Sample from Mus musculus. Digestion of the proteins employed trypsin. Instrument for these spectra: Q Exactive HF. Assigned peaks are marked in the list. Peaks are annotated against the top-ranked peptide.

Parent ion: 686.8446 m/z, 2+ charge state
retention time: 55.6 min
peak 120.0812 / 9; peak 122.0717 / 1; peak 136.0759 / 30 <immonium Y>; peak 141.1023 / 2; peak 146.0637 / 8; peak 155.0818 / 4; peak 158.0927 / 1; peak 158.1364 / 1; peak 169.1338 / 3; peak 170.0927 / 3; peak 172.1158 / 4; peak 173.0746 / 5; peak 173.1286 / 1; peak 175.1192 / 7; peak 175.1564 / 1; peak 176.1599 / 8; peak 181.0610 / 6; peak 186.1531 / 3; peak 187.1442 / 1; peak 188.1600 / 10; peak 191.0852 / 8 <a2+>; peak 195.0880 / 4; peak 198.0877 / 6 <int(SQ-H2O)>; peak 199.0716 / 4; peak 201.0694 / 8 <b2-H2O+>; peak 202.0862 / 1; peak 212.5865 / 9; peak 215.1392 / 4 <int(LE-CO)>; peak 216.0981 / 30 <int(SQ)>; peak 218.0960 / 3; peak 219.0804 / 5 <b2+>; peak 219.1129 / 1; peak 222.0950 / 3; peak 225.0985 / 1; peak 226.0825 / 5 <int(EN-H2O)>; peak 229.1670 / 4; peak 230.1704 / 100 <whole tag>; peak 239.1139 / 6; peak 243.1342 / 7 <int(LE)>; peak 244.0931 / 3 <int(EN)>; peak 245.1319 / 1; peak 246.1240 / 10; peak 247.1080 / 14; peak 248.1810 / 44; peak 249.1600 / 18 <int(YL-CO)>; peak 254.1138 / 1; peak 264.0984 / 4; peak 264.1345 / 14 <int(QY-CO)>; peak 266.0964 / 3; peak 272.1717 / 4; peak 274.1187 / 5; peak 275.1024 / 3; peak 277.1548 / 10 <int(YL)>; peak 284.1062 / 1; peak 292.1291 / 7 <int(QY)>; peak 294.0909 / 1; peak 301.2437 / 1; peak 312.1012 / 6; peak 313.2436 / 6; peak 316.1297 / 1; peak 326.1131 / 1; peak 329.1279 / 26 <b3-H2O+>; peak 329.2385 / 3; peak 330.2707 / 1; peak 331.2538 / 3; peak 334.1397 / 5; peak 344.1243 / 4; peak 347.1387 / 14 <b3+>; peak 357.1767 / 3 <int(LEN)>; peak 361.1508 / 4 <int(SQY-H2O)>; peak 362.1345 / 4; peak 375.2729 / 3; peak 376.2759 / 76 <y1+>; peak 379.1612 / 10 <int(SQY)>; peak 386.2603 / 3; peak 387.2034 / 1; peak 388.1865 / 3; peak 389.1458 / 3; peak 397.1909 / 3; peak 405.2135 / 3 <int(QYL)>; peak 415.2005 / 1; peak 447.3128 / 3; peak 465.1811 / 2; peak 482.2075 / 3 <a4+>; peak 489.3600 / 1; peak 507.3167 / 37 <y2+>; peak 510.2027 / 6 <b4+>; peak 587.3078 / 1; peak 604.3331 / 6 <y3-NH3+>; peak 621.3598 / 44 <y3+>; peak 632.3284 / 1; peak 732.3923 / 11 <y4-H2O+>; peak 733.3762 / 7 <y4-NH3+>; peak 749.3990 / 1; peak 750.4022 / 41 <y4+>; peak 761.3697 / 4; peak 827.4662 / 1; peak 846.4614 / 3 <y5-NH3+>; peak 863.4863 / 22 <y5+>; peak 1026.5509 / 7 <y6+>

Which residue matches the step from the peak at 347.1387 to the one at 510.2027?
The gap is 163.0640, which matches tyrosine (Y), residue mass 163.0633.

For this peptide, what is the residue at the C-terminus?
K, lysine.

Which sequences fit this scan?
MSQYLENMK(+229.16) 99%

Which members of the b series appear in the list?
b2, b3 and b4.

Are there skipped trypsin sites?
Zero.

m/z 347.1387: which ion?
The identity of the m/z 347.1387 peak is b3+: the first 3 residues (MSQ), charge 1+.

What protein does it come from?
NADH-cytochrome b5 reductase 3 (Cyb5r3, Q9DCN2), residues 127 to 135.